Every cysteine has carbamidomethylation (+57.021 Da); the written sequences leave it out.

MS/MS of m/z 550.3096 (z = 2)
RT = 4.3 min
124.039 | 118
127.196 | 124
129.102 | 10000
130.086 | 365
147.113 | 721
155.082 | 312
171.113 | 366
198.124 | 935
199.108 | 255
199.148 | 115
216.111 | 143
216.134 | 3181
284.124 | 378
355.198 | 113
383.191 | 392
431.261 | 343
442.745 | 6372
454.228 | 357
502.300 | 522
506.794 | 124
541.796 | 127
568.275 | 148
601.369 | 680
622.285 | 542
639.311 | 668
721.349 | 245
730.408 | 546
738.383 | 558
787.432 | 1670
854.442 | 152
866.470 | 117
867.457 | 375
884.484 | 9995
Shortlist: {"SKPGEVANAVK": "high, 99%"}
PTMs: none | Molecular formula: C47H82N14O16 | Bond coverage: 9 of 10 | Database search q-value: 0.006 | Protein match: Alcohol dehydrogenase [NADP(+)] (Akr1a1, A0A2B4SN99) | Location: 22-32 | Precursor neutral mass: 1098.605 Da
Interpreted peaks: y1-H2O 129.102; y1-NH3 130.086; y1 147.113; int PG 155.082; int VA 171.113; b2-H2O 198.124; b2-NH3 199.108; b2 216.134; int PGE 284.124; int PGEV 383.191; y4 431.261; y9++ 442.745; int PGEVA 454.228; y5 502.300; y10++ 506.794; p-NH3++ 541.796; int PGEVAN 568.275; y6 601.369; y7 730.408; y8 787.432; b9 854.442; y9-H2O 866.470; y9-NH3 867.457; y9 884.484

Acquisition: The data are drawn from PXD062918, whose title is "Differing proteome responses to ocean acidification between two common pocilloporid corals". Material from Stylophora pistillata was analysed. Tissue lysed in 5% SDS buffer with grinding and sonication, reduced (DTT), alkylated (IAA), ethanol-precipitated, digested with trypsin, C18 SPE desalted; label-free LC-MS/MS on Q Exactive HF (P. damicornis) and Orbitrap Fusion Lumos. Sample conditions: material: whole body tissue; treatment: seawater pCO2 ~480 ppm (control); time: 62 days; medium: seawater at 28 C; method: Q Exactive HF, label-free. Cleavage enzyme: trypsin. Fragmentation = HCD.